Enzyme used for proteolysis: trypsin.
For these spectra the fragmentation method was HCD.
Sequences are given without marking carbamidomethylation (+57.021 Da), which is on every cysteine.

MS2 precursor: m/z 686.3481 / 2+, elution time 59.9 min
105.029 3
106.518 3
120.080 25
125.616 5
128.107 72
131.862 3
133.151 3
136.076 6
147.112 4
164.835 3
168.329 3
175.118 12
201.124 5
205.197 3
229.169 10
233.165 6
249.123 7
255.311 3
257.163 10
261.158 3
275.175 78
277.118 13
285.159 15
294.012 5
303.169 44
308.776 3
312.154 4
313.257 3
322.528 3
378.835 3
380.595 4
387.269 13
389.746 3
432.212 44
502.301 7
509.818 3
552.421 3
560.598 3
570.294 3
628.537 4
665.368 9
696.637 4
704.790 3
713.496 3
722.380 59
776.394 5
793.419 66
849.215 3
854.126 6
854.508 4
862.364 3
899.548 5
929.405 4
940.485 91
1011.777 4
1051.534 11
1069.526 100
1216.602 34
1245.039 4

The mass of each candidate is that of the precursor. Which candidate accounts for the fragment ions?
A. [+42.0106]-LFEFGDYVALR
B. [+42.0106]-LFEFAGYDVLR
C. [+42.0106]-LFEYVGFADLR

The answer is B. Totals of matched b and y ions: 7 for A, 11 for B and 6 for C.

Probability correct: 99%
Ion assignments: 120.080 (imm. F) | 128.107 (a1) | 136.076 (imm. Y) | 175.118 (y1) | 249.123 (internal-FE-CO) | 275.175 (a2) | 277.118 (internal-FE) | 285.159 (b2-H2O) | 303.169 (b2) | 387.269 (y3) | 432.212 (b3) | 502.301 (y4) | 665.368 (y5) | 722.380 (y6) | 776.394 (y7-NH3) | 793.419 (y7) | 940.485 (y8) | 1069.526 (y9) | 1216.602 (y10)